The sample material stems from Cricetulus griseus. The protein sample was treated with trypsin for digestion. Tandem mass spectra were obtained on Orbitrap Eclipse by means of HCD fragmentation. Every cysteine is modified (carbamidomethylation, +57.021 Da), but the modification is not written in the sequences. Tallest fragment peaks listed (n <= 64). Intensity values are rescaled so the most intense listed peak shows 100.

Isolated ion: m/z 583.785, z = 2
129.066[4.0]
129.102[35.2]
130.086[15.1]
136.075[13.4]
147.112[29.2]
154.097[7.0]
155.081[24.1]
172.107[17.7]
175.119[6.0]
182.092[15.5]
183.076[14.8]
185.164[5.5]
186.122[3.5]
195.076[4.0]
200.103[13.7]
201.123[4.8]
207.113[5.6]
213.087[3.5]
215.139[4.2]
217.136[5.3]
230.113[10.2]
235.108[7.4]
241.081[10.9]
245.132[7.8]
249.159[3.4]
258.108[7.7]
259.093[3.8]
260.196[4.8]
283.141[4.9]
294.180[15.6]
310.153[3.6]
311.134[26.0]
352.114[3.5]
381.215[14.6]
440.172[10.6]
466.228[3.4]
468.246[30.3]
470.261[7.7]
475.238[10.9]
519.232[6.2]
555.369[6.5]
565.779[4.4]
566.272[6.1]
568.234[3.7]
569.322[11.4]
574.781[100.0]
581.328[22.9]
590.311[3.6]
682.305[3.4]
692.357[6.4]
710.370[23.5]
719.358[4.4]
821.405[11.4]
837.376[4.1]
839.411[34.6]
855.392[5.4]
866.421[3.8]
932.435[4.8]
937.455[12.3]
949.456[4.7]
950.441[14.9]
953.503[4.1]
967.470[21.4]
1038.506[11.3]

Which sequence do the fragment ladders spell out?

With m/z 583.785 and charge 2+, the precursor has a neutral mass of 1165.555 Da.

The y ladder begins at 19.018 (water plus a proton) and is read from the C-terminus:
y1 147.112: +128.094 = K
y2 294.180: +147.068 = F
y3 381.215: +87.035 = S
y4 468.246: +87.031 = S
y5 581.328: +113.082 = L/I
y6 710.370: +129.042 = E
y7 839.411: +129.041 = E
y8 967.470: +128.059 = Q
y9 1038.506: +71.036 = A
What is left from the last y ion to MH+: 128.06 = Q

QAQEELSSFK, calculated mass 1165.562 Da, is the peptide that was matched. These steps cannot tell L from I.

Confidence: secure, 99%
Identified fragments: 574.781 prec-H2O++ | 129.102 y(1)-H2O | 839.411 y(7) | 468.246 y(4) | 147.112 y(1) | 311.134 b(3)-NH3 | 710.370 y(6) | 581.328 y(5) | 967.470 y(8) | 172.107 a(2) | 294.180 y(2) | 182.092 b(2)-H2O | 130.086 y(1)-NH3 | 950.441 y(8)-NH3 | 183.076 b(2)-NH3 | 381.215 y(3) | 200.103 b(2) | 821.405 y(7)-H2O | 1038.506 y(9) | 241.081 internal EE-H2O | 475.238 y(8)-H2O++ | 440.172 b(4)-NH3 | 230.113 internal QE-CO | 258.108 internal QE | 235.108 internal SF | 692.357 y(6)-H2O | 207.113 internal SF-CO | 201.123 internal LS | 949.456 y(8)-H2O | 259.093 internal EE | 568.234 b(5)-H2O | 310.153 b(3)-H2O | 682.305 b(6)-NH3